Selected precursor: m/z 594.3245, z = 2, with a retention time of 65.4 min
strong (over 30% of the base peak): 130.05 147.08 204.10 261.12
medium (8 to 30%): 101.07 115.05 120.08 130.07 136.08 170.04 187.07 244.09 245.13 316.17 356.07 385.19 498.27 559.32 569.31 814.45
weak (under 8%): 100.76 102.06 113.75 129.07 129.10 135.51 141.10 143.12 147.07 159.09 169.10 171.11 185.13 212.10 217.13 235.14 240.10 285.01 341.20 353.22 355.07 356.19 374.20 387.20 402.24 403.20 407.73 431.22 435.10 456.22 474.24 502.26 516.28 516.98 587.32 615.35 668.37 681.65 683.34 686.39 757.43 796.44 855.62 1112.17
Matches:
1. TDTRVLAVANQ (99%)
PTMs: none
Chemical formula: C49H86N16O18
Error: +3.2 ppm
Backbone bonds with an ion: 6 of 10
Protein's organism: Mycobacterium tuberculosis
Peptide ends: one end was not made by the enzyme
Residues whose order the peaks leave open: T1-R4, V8-A9
Explained peaks:
mz,ion
101.07,immonium Q
129.07,y1-H2O
130.05,y1-NH3
147.08,y1
244.09,y2-NH3
261.12,y2
356.19,int AVAN
431.22,y4
456.22,b4-H2O
474.24,b4
502.26,y5
615.35,y6
668.37,b6-H2O
686.39,b6
757.43,b7

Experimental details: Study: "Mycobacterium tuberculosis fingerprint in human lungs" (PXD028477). The study covers Homo sapiens and Mycobacterium tuberculosis H37Rv. Conditions of this sample: material: exhaled breath condensate; extract: total protein, trypsin digest. The protein sample was treated with trypsin for digestion. The instrument used was Q Exactive HF-X.